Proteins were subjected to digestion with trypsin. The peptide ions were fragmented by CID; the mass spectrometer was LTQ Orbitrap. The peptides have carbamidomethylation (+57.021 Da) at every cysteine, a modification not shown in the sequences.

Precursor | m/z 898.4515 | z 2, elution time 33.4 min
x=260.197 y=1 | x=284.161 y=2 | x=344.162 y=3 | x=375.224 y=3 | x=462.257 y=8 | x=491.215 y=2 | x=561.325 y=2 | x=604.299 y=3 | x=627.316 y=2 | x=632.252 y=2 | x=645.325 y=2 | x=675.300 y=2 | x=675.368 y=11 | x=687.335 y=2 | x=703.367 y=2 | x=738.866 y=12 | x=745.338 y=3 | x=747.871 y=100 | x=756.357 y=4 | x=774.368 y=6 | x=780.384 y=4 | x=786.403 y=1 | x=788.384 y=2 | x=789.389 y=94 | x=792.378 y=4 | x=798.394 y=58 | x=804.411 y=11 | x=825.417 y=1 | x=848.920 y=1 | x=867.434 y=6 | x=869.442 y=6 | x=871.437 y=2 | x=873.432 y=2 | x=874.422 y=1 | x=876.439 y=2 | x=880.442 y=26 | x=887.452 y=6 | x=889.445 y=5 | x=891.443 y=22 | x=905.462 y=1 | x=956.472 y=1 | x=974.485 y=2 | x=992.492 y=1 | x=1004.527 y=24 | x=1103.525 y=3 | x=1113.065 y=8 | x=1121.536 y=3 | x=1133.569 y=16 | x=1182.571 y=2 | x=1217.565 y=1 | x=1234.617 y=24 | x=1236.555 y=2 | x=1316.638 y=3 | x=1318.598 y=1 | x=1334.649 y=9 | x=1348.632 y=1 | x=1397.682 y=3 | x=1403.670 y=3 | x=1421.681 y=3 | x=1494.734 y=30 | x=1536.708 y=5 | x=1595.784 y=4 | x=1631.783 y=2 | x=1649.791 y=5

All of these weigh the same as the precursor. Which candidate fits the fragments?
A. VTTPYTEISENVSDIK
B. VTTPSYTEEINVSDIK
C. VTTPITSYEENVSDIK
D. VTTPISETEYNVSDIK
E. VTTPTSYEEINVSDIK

Answer: A

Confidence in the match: 0.99
Peak annotations: 260.197 -> y2, 284.161 -> b3-H2O, 375.224 -> y3, 462.257 -> y4, 491.215 -> internal-PYTE, 561.325 -> y5, 604.299 -> internal-PYTEI, 645.325 -> b6-H2O, 675.368 -> y6, 738.866 -> y13-H2O²⁺, 747.871 -> y13²⁺, 774.368 -> b7-H2O, 786.403 -> y7-H2O, 789.389 -> y14-H2O²⁺, 792.378 -> b7, 798.394 -> y14²⁺, 804.411 -> y7, 848.920 -> y15²⁺, 873.432 -> y8-H2O, 874.422 -> y8-NH3, 887.452 -> b8-H2O, 889.445 -> precursor-H2O²⁺, 891.443 -> y8, 905.462 -> b8, 974.485 -> b9-H2O, 992.492 -> b9, 1004.527 -> y9, 1103.525 -> b10-H2O, 1121.536 -> b10, 1133.569 -> y10, 1217.565 -> b11-H2O, 1234.617 -> y11, 1316.638 -> b12-H2O, 1334.649 -> b12, 1397.682 -> y12, 1403.670 -> b13-H2O, 1421.681 -> b13, 1494.734 -> y13, 1536.708 -> b14, 1595.784 -> y14, 1631.783 -> b15-H2O, 1649.791 -> b15